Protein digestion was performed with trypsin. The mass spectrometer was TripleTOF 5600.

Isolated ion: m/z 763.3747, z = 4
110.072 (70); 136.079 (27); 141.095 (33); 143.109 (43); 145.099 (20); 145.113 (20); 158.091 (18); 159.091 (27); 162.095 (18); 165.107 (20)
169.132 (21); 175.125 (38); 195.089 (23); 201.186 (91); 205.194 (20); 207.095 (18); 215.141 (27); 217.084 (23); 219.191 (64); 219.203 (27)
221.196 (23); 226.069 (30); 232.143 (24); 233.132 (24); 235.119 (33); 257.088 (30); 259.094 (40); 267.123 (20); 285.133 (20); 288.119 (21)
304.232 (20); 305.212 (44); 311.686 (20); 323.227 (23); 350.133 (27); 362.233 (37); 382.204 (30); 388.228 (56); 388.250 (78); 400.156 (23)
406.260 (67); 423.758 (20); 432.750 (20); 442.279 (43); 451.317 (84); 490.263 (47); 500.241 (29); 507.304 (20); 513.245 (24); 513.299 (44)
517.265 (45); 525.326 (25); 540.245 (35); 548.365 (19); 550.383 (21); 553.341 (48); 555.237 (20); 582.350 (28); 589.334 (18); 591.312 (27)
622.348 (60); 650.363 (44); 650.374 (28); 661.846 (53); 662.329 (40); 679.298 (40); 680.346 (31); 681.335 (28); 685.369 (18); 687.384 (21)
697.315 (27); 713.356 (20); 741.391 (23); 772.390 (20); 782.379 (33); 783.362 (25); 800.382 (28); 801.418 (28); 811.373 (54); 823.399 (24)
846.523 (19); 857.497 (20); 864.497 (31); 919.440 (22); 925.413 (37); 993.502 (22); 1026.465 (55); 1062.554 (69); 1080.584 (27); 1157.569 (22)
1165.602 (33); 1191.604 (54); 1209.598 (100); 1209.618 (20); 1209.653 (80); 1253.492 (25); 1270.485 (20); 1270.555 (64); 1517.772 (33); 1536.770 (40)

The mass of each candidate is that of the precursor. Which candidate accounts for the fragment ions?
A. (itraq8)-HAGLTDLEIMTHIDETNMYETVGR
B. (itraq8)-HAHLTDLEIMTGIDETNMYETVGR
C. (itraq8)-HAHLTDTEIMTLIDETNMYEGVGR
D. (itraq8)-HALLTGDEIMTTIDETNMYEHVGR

C; (itraq8)-HAHLTDTEIMTLIDETNMYEGVGR. Counting the matched b and y ions gives 3 for A, 7 for B, 17 for C and 3 for D.

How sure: high
Fragment matches:
110.072 Imm-H
158.091 y1-NH3
232.143 y2
305.212 tag ion
350.133 internal YEG
388.228 y4
432.750 b5 2+
442.279 b1
490.263 b6 2+
500.241 y5-NH3
513.299 b2
517.265 y5
650.363 b3
661.846 b9 2+
662.329 y6-H2O
680.346 y6
811.373 y7
864.497 b5
925.413 y8
1026.465 y9
1062.554 b7-H2O
1080.584 b7
1191.604 b8-H2O
1209.618 b8
1253.492 y11-NH3
1270.555 y11
1536.770 b11-H2O